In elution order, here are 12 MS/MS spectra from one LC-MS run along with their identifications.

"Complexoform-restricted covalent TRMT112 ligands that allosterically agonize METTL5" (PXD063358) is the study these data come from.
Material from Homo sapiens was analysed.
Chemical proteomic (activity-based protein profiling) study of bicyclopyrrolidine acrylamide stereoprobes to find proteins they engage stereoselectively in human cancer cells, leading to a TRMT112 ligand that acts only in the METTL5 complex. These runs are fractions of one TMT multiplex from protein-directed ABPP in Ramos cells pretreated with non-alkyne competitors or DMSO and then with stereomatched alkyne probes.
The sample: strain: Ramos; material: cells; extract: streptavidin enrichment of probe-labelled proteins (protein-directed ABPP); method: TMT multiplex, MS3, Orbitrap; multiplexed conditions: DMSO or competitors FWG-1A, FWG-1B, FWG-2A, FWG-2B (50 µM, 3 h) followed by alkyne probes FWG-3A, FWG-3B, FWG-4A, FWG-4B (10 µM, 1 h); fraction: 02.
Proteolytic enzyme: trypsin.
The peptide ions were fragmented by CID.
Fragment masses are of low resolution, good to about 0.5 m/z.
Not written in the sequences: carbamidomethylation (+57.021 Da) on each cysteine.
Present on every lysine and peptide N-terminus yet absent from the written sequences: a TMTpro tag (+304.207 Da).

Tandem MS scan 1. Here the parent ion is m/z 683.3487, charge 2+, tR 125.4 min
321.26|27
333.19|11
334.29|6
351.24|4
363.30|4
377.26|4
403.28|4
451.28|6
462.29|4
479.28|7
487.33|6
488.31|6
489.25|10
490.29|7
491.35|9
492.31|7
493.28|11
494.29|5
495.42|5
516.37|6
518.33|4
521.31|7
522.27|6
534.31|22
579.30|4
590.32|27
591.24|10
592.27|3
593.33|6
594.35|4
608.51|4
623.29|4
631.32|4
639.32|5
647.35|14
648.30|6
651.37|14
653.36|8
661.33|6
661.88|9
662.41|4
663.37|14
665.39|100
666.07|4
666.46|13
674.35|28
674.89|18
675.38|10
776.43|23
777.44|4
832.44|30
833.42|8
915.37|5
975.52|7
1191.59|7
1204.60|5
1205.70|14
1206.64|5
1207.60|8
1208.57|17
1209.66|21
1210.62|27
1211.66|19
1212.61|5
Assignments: {"590.32": "y5", "832.44": "y7 +IE", "534.31": "b3 +GGD", "647.35": "b4 +I", "776.43": "b5 +E", "975.52": "b7 +AQ", "1191.59": "b9 +SE", "516.37": "b3-H2O", "674.35": "precursor-H2O^2", "591.24": "y5 13C", "648.30": "b4 13C", "777.44": "b5 13C", "833.42": "y7 13C"}
Peptide call: GGDIEAQSER 98%
Precursor neutral mass: 1364.683 Da
Stretches of unproven order: G1-D3, A6-Q7, S8-E9

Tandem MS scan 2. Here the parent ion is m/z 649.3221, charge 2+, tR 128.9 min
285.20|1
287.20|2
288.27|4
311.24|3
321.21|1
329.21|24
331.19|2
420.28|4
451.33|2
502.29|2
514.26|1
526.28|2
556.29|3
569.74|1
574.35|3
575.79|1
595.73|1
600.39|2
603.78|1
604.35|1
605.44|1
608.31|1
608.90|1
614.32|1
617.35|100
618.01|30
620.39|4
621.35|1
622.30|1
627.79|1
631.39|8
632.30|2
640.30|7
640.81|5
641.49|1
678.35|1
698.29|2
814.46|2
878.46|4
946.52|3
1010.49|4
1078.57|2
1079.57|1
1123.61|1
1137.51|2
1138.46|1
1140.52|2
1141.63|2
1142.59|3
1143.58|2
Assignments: {"288.27": "y2 +LR", "878.46": "y7", "420.28": "b1 +D", "620.39": "b3 +AE", "1010.49": "b6 +M(ox)NE", "640.30": "precursor-H2O^2", "621.35": "b3 13C"}
Peptide call: DAEM(ox)NELR 90%
Precursor neutral mass: 1296.630 Da
Stretches of unproven order: A2-E3, M4-E6, L7-R8

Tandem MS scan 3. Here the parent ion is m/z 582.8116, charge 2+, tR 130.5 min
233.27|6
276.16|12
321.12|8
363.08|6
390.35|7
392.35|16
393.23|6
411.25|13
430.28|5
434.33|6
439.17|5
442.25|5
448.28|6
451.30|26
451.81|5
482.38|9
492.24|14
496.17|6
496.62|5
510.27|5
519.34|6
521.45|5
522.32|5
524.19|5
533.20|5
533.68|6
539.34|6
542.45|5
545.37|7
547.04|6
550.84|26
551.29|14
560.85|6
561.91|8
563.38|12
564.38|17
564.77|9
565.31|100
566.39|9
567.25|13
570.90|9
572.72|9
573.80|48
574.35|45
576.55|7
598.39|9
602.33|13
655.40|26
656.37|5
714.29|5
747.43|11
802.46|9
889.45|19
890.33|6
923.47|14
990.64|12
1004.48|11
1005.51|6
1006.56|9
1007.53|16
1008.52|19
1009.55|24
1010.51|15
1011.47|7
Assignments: {"602.33": "y5", "434.33": "b1 +E", "563.38": "b2 +E", "747.43": "b4 +LA", "990.64": "b6 +NE", "714.29": "y6-NH3", "545.37": "b2-H2O", "573.80": "precursor-H2O^2"}
Peptide call: EELANER 90%
Precursor neutral mass: 1163.609 Da
Stretches of unproven order: L3-A4, N5-E6

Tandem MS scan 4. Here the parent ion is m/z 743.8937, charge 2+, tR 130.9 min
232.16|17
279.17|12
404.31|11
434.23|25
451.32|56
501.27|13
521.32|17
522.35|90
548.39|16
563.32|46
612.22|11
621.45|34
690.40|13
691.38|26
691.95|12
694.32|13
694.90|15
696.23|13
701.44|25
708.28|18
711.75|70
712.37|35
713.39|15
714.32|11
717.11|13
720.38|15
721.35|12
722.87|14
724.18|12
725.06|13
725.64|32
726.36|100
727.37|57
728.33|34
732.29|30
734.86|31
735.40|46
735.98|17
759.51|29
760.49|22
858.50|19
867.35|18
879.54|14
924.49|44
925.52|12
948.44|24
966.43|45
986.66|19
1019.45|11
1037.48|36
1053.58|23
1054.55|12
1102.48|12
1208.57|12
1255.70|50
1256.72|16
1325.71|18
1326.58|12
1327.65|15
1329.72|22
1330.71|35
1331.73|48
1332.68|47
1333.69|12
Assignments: {"232.16": "y2 +GR", "501.27": "y5 +GPD", "728.33": "y7 +VQ", "924.49": "y9 +PV", "1053.58": "y10 +E", "434.23": "b1 +E", "563.32": "b2 +E", "759.51": "b4 +PV", "858.50": "b5 +V", "986.66": "b6 +Q", "1255.70": "b9 +GPD", "734.86": "precursor-H2O^2", "925.52": "y9 13C", "1054.55": "y10 13C", "1256.72": "b9 13C"}
Peptide call: EEPVVQGPDGR 99%
Precursor neutral mass: 1485.773 Da
Stretches of unproven order: P3-V4, G7-D9, G10-R11

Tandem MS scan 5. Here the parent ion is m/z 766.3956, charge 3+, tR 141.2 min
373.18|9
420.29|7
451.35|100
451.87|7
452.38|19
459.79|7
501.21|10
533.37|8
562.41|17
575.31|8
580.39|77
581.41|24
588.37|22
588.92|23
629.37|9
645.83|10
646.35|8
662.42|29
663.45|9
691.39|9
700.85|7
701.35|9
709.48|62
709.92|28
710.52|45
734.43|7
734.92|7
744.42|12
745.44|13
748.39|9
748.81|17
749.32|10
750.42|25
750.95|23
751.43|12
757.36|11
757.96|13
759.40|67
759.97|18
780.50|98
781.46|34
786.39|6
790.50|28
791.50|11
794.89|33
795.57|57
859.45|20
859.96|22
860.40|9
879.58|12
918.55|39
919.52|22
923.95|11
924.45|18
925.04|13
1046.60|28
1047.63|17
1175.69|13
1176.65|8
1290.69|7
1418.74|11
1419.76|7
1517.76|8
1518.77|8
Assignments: {"451.35": "y1 +K", "580.39": "y2 +E", "709.48": "y3 +E", "780.50": "y4 +A", "879.58": "y5 +V", "420.29": "b1 +D", "533.37": "b2 +L", "662.42": "b3 +E", "790.50": "b4 +Q", "918.55": "b6 +GA", "459.79": "b6^2", "1046.60": "b7 +Q", "1175.69": "b8 +E", "588.37": "b8^2", "1290.69": "b9 +D", "645.83": "b9^2", "1418.74": "b10 +Q", "709.92": "b10^2", "1517.76": "b11 +V", "759.40": "b11^2", "794.89": "b12^2 +A", "859.45": "b13^2 +E", "923.95": "b14^2 +E", "691.39": "y3-H2O", "745.44": "y11-H2O^2", "700.85": "b10-H2O^2", "750.42": "b11-H2O^2", "581.41": "y2 13C", "663.45": "b3 13C", "781.46": "y4 13C", "791.50": "b4 13C", "919.52": "b6 13C", "1047.63": "b7 13C", "1176.65": "b8 13C", "1419.76": "b10 13C", "1518.77": "b11 13C"}
Peptide call: DLEQGAQEDQVAEEK 99%
Precursor neutral mass: 2296.165 Da
Stretches of unproven order: G5-A6

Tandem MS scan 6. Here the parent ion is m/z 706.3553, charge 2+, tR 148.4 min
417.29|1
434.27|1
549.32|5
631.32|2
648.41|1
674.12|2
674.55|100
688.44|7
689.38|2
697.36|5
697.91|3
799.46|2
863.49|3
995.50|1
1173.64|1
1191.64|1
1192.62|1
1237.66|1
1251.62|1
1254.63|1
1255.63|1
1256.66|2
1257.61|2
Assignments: {"417.29": "y3 +LER", "863.49": "y7", "434.27": "b1 +E", "549.32": "b2 +D", "648.41": "b3 +V", "995.50": "b6 +AM(ox)E", "1237.66": "b8 +LE", "697.36": "precursor-H2O^2"}
Peptide call: EDVAM(ox)ELER 90%
Precursor neutral mass: 1410.696 Da
Stretches of unproven order: A4-E6, L7-E8

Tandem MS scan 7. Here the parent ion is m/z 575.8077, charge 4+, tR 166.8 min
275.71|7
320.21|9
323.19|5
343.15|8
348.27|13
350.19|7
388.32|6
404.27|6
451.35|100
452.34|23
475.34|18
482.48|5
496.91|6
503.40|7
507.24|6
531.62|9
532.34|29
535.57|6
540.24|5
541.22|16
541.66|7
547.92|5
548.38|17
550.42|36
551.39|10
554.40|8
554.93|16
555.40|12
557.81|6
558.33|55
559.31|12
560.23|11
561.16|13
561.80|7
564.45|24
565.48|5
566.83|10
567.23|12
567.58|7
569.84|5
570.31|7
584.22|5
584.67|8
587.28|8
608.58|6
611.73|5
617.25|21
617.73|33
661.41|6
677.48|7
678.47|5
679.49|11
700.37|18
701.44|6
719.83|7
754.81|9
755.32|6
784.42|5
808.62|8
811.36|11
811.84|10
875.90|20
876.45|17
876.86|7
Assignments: {"451.35": "y1 +K", "550.42": "y2 +V", "679.49": "y3 +E", "808.62": "y4 +E", "754.81": "y12^2", "532.34": "b3-H2O or y2-H2O", "811.36": "b14^2 or y13^2", "875.90": "b15^2 or y14^2", "452.34": "y1 13C", "551.39": "y2 13C"}
Peptide call: SASELTAGAEAEAEEVK 90%
Precursor neutral mass: 2299.202 Da
Stretches of unproven order: S1-L5, T6-A13

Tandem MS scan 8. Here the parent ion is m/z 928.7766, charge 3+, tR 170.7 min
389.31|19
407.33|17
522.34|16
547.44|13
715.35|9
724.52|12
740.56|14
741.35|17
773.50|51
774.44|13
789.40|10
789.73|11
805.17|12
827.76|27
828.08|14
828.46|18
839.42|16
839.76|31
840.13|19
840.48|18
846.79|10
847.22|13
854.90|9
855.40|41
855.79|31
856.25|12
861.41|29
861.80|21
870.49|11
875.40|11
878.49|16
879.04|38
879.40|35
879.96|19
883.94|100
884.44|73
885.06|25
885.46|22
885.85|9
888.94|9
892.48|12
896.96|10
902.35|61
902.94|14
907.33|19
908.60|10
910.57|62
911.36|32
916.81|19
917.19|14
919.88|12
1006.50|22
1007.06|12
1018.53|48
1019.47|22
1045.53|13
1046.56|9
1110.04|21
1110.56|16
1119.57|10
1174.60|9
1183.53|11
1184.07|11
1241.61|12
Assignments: {"1018.53": "y9", "1006.50": "y17^2", "1119.57": "y19^2 +PE", "547.44": "b2 +LE", "773.50": "b4 +PE", "870.49": "b5 +P", "883.94": "b12^2", "1045.53": "b15^2 +PPE", "1110.04": "b16^2 +E", "1183.53": "b17^2 +F", "774.44": "b4 13C", "1019.47": "y9 13C"}
Peptide call: LEPEPHEEDRTEPPEEFDTAL 90%
Precursor neutral mass: 2783.308 Da
Stretches of unproven order: L1-E2, P3-E4, H6-E12, P13-E15, D18-L21

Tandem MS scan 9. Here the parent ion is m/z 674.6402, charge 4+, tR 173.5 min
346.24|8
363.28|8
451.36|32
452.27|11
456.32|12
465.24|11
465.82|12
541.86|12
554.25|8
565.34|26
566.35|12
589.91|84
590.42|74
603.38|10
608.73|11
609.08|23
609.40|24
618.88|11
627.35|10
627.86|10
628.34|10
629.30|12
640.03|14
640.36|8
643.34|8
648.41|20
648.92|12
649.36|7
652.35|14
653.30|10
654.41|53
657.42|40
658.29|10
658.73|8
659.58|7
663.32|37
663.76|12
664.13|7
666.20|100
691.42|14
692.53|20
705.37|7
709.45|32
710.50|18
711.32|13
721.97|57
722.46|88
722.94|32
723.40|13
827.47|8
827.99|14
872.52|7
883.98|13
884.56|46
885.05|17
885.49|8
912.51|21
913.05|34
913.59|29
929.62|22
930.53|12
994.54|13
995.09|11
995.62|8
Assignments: {"451.36": "y1 +K", "565.34": "y2 +N", "652.35": "y3 +S", "709.45": "y4 +G", "872.52": "y5 +Y", "929.62": "y6 +G", "627.35": "y9^2 +PNI", "648.41": "b6^2", "721.97": "b7^2 +M(ox)", "827.47": "b9^2 +PN", "883.98": "b10^2 +I", "691.42": "y4-H2O", "913.59": "a3", "912.51": "b11^2 or y6-NH3", "566.35": "y2 13C", "710.50": "y4 13C", "930.53": "y6 13C"}
Peptide call: FKGQILM(ox)PNIGYGSNK 99%
Precursor neutral mass: 2694.532 Da
Stretches of unproven order: F1-L6, P8-N9

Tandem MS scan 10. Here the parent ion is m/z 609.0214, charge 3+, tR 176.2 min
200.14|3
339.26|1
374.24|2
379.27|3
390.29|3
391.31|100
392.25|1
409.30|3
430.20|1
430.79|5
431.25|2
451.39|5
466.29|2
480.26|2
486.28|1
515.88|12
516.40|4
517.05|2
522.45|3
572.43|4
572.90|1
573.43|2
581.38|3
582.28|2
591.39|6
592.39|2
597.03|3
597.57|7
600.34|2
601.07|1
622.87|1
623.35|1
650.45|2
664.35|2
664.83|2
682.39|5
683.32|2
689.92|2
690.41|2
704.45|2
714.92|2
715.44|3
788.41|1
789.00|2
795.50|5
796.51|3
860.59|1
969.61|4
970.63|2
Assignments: {"379.27": "y3 +FGR", "581.38": "y5 +TT", "682.39": "y6 +T", "795.50": "y7 +L", "597.03": "y11^2", "515.88": "b7^2", "572.43": "b8^2 +L", "683.32": "y6 13C", "796.51": "y7 13C"}
Peptide call: VTQALNVLTTTFGR 90%
Precursor neutral mass: 1824.042 Da
Stretches of unproven order: V1-Q3, A4-V7, F12-R14

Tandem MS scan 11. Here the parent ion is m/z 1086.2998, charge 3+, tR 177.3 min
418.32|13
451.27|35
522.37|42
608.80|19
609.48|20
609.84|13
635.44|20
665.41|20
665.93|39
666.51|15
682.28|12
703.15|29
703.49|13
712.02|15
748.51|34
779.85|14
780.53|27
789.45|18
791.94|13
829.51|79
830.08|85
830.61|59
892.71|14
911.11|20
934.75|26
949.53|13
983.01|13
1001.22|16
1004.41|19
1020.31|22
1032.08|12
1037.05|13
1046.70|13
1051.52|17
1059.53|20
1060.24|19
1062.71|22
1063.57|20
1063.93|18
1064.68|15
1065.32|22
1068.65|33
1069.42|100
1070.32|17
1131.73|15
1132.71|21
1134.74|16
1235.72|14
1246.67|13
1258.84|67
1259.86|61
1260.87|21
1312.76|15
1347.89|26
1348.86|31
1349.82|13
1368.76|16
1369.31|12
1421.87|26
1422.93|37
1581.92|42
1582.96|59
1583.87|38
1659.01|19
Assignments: {"451.27": "y1 +K", "522.37": "y2 +A", "635.44": "y3 +I", "748.51": "y4 +I", "934.75": "y6 +SV", "1258.84": "y9 +PVQ", "1421.87": "y10 +Y", "1581.92": "y11 +C", "418.32": "b1 +I", "892.71": "b5", "949.53": "b6 +G", "1347.89": "b10", "789.45": "b13^2 +GAT", "1368.76": "b23^2", "829.51": "b14-H2O^2 or y5-H2O", "1062.71": "y7 or b7", "1259.86": "y9 13C"}
Peptide call: ITYPLGLATLGATVCYPVQSVIIAK 99%
Precursor neutral mass: 3255.878 Da
Stretches of unproven order: T2-L5, L7-L10, G11-T13, P17-Q19, S20-V21

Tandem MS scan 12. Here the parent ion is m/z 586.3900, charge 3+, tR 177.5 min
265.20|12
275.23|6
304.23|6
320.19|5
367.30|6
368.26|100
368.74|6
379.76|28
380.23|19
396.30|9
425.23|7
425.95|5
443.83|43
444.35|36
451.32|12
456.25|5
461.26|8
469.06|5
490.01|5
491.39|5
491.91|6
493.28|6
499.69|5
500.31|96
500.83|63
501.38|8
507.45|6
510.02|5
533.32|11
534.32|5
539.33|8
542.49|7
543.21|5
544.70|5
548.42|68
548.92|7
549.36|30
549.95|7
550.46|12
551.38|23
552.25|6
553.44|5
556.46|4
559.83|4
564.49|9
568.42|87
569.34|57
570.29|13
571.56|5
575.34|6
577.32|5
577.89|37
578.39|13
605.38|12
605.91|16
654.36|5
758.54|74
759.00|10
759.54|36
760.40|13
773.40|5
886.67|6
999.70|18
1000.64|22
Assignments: {"451.32": "y1 +K", "548.42": "y2 +P", "758.54": "y4 +PI", "379.76": "y4^2", "773.40": "b4", "886.67": "b5 +L", "443.83": "b5^2", "999.70": "b6 +L", "500.31": "b6^2", "605.38": "b8^2 +PI"}
Peptide call: NLLQLLPIPK 90%
Precursor neutral mass: 1756.148 Da
Stretches of unproven order: N1-Q4, P7-I8